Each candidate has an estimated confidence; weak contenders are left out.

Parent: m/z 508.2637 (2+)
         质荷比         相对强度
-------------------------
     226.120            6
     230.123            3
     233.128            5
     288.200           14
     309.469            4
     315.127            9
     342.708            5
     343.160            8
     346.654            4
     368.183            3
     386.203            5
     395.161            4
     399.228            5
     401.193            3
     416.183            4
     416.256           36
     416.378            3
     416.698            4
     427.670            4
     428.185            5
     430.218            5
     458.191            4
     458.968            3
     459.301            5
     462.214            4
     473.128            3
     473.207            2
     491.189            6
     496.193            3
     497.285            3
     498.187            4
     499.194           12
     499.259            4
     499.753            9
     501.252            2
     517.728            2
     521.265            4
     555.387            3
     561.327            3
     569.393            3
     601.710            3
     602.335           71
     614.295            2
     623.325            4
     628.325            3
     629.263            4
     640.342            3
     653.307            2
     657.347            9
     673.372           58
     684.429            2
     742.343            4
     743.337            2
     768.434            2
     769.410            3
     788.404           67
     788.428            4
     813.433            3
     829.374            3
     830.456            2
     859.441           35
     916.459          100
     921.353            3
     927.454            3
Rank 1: VGADAWQLR, probability 50%; alternatively VGADAWQIR, probability 50%
Mass alone cannot separate the I and L versions.
Precursor neutral mass: 1014.513 Da
Assigned peaks (best match): 288.200 is y2, 315.127 is internal-GADA, 343.160 is b4, 399.228 is y3-NH3, 416.256 is y3, 430.218 is y7++, 499.259 is prec-H2O++, 499.753 is prec-NH3++, 602.335 is y4, 673.372 is y5, 788.404 is y6, 859.441 is y7, 916.459 is y8

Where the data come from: Protein cleavage by trypsin.